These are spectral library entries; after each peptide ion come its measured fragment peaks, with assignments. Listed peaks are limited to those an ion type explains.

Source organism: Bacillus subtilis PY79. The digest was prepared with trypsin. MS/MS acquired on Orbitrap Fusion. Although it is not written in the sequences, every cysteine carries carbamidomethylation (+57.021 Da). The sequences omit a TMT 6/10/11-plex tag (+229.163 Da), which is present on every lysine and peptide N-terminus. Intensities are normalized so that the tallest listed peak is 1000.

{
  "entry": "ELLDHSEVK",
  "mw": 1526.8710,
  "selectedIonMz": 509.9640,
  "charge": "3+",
  "msms": [[700.41,1000,"b4"],[110.07,490,"immonium H"],[376.28,391,"y1"],[691.42,381,"y4"],[475.35,277,"y2"],[230.17,246,"tag ion"],[472.30,220,"b2"],[604.39,201,"y3"],[837.47,190,"b5"],[585.38,146,"b3"],[359.21,139,"b1"],[906.49,123,"b6-H2O"],[810.47,110,"y5-H2O"],[924.51,89,"b6"],[1035.53,65,"b7-H2O"],[819.46,58,"b5-H2O"],[828.48,50,"y5"],[225.10,48,"internal HS"],[896.51,44,"a6"],[673.41,44,"y4-H2O"],[925.50,41,"y6-H2O"],[444.30,41,"a2"],[1053.55,34,"b7"],[331.22,33,"a1"],[253.09,30,"internal DH"],[102.06,26,"immonium E"],[943.51,17,"y6"]]
}
Match probability: 99%

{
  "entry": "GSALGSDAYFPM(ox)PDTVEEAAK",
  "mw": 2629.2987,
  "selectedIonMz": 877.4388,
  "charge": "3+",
  "msms": [[817.43,1000,"b7"],[888.46,781,"b8"],[1051.53,545,"b9"],[230.17,486,"tag ion"],[376.28,456,"y1"],[1188.63,443,"y9"],[776.44,315,"y5"],[1023.53,289,"a9"],[136.08,282,"immonium Y"],[518.35,260,"y3"],[245.10,245,"internal PM(ox)"],[447.31,241,"y2"],[558.35,227,"b4"],[647.39,227,"y4"],[120.08,220,"immonium F"],[1198.60,219,"b10"],[445.26,193,"b3"],[1170.60,179,"a10"],[615.37,160,"b5"],[976.55,143,"y7"],[1368.72,110,"y11-CH4SO"],[314.14,107,"internal PDT"],[875.50,92,"y6"],[213.09,84,"internal PD"],[860.47,82,"a8"],[296.12,81,"internal PDT-H2O"],[702.40,75,"b6"],[758.43,64,"y5-H2O"],[1091.58,60,"y8"],[374.22,47,"b2"],[201.12,42,"internal TV"],[185.09,41,"internal PD-CO"],[530.35,37,"a4"],[417.27,34,"a3"]]
}
Match probability: 99%